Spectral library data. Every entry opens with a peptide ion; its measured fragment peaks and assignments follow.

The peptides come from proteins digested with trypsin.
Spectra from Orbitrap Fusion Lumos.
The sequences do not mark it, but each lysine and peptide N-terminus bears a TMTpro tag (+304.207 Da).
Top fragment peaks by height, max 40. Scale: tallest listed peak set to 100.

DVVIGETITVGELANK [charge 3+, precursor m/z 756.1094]
1. x: 120.080 I: 12
2. x: 216.098 I: 6
3. x: 226.821 I: 100
4. x: 270.107 I: 7
5. x: 298.175 I: 7
6. x: 305.214 I: 6 id: whole tag
7. x: 388.287 I: 10
8. x: 394.744 I: 8
9. x: 451.319 I: 25 id: y1
10. x: 459.265 I: 6
11. x: 476.247 I: 9
12. x: 500.786 I: 7
13. x: 522.356 I: 8
14. x: 547.340 I: 7
15. x: 565.360 I: 15 id: y2
16. x: 581.319 I: 10
17. x: 597.319 I: 7
18. x: 616.851 I: 8
19. x: 618.377 I: 31 id: b3
20. x: 621.926 I: 5
21. x: 636.399 I: 20 id: y3
22. x: 691.406 I: 8
23. x: 731.456 I: 21 id: b4
24. x: 745.352 I: 6
25. x: 749.482 I: 9 id: y4
26. x: 774.465 I: 10
27. x: 775.426 I: 8
28. x: 782.364 I: 13
29. x: 846.439 I: 6
30. x: 854.434 I: 6
31. x: 917.523 I: 19 id: b6
32. x: 943.518 I: 19
33. x: 951.485 I: 15
34. x: 1000.559 I: 9 id: b7-H2O
35. x: 1004.005 I: 5
36. x: 1010.469 I: 10
37. x: 1011.473 I: 13
38. x: 1018.570 I: 6 id: b7
39. x: 1057.557 I: 8
40. x: 1058.569 I: 11
Chance of being right: 99%

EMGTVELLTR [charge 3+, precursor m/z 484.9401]
1. x: 120.081 I: 15
2. x: 175.119 I: 16 id: y1
3. x: 201.124 I: 5 id: internal TV
4. x: 215.139 I: 7 id: internal LT
5. x: 226.810 I: 20
6. x: 226.826 I: 100
7. x: 259.140 I: 10 id: y2-NH3
8. x: 276.167 I: 18 id: y2
9. x: 305.214 I: 13 id: whole tag
10. x: 328.688 I: 11
11. x: 339.184 I: 6
12. x: 353.184 I: 7
13. x: 367.196 I: 5
14. x: 372.512 I: 6
15. x: 380.204 I: 10
16. x: 388.718 I: 31
17. x: 389.250 I: 35 id: y3
18. x: 434.257 I: 42 id: b1
19. x: 441.260 I: 7
20. x: 451.318 I: 12
21. x: 468.278 I: 11
22. x: 470.728 I: 6
23. x: 502.334 I: 41 id: y4
24. x: 565.297 I: 17 id: b2
25. x: 590.384 I: 5
26. x: 611.359 I: 6
27. x: 613.367 I: 16 id: y5-H2O
28. x: 622.318 I: 39 id: b3
29. x: 631.377 I: 79 id: y5
30. x: 639.344 I: 6
31. x: 679.341 I: 6
32. x: 695.370 I: 8 id: a4
33. x: 705.356 I: 34 id: b4-H2O
34. x: 723.366 I: 38 id: b4
35. x: 730.446 I: 14 id: y6
36. x: 768.390 I: 22
37. x: 822.440 I: 6 id: b5
38. x: 862.499 I: 5
39. x: 923.486 I: 5
40. x: 1334.266 I: 5
Chance of being right: 99%

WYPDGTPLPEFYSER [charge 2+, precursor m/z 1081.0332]
1. x: 175.119 I: 5 id: y1
2. x: 213.039 I: 3
3. x: 217.821 I: 4
4. x: 226.822 I: 100
5. x: 256.137 I: 3
6. x: 305.215 I: 6 id: whole tag
7. x: 374.169 I: 4 id: y3-NH3
8. x: 440.204 I: 4
9. x: 463.298 I: 9 id: a1
10. x: 491.292 I: 24 id: b1
11. x: 626.360 I: 5 id: a2
12. x: 654.356 I: 11 id: b2
13. x: 693.150 I: 4
14. x: 701.322 I: 4 id: y5
15. x: 796.444 I: 6
16. x: 866.441 I: 4 id: b4
17. x: 910.396 I: 5 id: y7-NH3
18. x: 927.422 I: 6 id: y7
19. x: 1024.507 I: 4 id: b6
20. x: 1025.516 I: 5
21. x: 1137.554 I: 6 id: y9
22. x: 1155.925 I: 6
23. x: 1180.390 I: 4
24. x: 1295.624 I: 11 id: y11
25. x: 1296.623 I: 19
26. x: 1507.708 I: 12 id: y13
27. x: 1508.710 I: 12 id: y13 M+1
28. x: 1511.736 I: 5
29. x: 1671.762 I: 6
30. x: 2000.917 I: 10
Chance of being right: 99%